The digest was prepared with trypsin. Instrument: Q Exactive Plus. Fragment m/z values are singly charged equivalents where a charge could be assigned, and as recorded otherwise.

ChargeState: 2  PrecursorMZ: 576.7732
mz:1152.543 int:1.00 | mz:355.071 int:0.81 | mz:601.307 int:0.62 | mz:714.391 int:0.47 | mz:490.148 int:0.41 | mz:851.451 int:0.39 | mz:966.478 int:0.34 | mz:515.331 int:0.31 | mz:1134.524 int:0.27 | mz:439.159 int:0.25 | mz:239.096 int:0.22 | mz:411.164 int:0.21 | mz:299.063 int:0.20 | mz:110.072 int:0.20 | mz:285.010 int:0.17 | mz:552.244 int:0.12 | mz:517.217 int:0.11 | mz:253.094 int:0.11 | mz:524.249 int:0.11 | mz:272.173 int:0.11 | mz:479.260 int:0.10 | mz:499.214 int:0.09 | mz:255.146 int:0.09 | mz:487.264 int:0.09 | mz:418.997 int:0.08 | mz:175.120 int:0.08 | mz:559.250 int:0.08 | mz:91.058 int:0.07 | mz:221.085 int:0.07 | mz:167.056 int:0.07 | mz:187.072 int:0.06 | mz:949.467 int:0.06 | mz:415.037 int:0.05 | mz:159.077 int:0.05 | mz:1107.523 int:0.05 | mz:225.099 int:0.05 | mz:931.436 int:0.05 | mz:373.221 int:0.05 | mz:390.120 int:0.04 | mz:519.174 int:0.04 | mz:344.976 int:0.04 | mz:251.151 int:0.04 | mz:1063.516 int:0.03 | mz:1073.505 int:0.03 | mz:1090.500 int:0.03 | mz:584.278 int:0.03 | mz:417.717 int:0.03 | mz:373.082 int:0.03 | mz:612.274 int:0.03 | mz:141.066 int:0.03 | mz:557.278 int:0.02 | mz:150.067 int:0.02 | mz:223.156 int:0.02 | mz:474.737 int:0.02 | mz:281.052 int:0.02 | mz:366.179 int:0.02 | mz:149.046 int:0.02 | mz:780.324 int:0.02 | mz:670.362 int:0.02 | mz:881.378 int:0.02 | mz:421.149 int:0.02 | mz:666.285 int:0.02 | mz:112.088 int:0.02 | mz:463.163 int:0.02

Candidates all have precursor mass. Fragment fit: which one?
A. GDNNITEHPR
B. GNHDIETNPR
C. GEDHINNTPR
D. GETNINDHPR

C fits best. Matched b and y ions: 3 for A, 5 for B, 14 for C and 6 for D.

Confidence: 0.99
Explained peaks: 175.12 [y1], 272.17 [y2], 373.22 [y3], 487.26 [y4], 601.31 [y5], 714.39 [y6], 851.45 [y7], 966.48 [y8], 187.07 [b2], 439.16 [b4], 552.24 [b5], 666.29 [b6], 780.32 [b7], 881.38 [b8], 255.15 [y2-17], 584.28 [y5-17], 417.72 [y7-17^2+], 474.74 [y8-18^2+], 421.15 [b4-18], 159.08 [a2], 411.16 [a4], 524.25 [a5], 1152.54 [prec], 366.18 [internal DHI], 110.07 [immonium H], 112.09 [immonium R-17]